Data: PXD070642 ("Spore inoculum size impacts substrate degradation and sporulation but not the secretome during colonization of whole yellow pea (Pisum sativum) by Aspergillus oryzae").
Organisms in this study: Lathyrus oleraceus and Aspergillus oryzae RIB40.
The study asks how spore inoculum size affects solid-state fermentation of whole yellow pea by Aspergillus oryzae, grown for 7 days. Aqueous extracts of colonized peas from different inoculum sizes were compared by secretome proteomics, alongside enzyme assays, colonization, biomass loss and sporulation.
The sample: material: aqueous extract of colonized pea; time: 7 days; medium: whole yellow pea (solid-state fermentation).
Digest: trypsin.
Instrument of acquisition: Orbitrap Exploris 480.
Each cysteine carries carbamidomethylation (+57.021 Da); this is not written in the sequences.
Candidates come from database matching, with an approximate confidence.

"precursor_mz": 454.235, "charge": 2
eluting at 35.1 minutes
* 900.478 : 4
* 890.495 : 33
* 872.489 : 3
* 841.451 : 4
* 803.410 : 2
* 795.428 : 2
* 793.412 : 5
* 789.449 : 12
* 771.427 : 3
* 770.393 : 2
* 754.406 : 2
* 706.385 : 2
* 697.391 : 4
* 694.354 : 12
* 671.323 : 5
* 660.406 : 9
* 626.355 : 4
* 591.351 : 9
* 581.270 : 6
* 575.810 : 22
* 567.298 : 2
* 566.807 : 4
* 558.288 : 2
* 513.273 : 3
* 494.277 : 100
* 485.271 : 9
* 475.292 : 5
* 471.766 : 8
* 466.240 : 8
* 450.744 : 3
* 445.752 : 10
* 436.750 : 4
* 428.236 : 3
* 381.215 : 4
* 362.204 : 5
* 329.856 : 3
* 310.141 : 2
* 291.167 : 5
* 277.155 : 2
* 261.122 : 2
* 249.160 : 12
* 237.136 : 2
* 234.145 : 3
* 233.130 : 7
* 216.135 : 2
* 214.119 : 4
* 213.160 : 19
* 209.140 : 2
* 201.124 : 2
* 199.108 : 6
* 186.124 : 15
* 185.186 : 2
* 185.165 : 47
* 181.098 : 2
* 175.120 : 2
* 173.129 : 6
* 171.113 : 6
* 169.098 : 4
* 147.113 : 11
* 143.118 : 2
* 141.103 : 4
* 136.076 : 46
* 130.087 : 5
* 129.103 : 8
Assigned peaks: 136.076 (imm(Y)) | 175.120 (y1) | 186.124 (a2) | 214.119 (b2) | 466.240 (y4) | 581.270 (y5) | 694.354 (y6) | 793.412 (y7)
Candidate: NVLDYGAR
Certainty: 75%